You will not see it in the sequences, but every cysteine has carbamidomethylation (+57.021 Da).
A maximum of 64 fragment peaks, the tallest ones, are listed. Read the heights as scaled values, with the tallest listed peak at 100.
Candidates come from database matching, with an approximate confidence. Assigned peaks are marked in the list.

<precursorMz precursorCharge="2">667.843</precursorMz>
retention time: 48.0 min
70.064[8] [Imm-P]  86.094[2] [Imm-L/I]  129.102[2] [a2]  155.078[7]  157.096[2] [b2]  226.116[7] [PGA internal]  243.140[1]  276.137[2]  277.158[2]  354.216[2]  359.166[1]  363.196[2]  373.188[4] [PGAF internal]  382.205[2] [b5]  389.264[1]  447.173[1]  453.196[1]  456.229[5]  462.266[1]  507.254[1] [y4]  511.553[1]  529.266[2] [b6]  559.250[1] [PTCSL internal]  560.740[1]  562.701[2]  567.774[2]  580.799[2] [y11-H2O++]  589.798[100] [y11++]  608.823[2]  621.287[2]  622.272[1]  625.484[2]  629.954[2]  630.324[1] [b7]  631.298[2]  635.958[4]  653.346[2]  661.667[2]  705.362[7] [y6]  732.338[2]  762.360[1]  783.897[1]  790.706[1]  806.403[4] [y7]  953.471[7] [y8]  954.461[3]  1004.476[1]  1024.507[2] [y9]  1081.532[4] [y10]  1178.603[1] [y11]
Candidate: GVPGAFTPTCSLK, 99%
Theoretical neutral mass: 1333.6700 Da; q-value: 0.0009; Protein: Glutaredoxin-dependent peroxiredoxin (L484_001936, W9SEV0); Protein positions: 42-54; Observed mass: 1333.671 Da; Termini: one end was not made by the enzyme

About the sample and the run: Material from Morus alba was analysed. Lyophilized cells washed, phenol protein extraction, methanol/ammonium acetate precipitation, trypsin digestion, C18 cleanup; Agilent 1290 UHPLC with AdvanceBio Peptide mapping column, 3-40% ACN gradient, 6550 iFunnel Q-TOF, Auto MS/MS top 20, label-free. Experimental condition: material: suspension culture cells; extract: total protein, phenol extraction, tryptic digest. The proteins underwent trypsin digestion. These are CID spectra acquired on 6550 iFunnel Q-TOF LC/MS.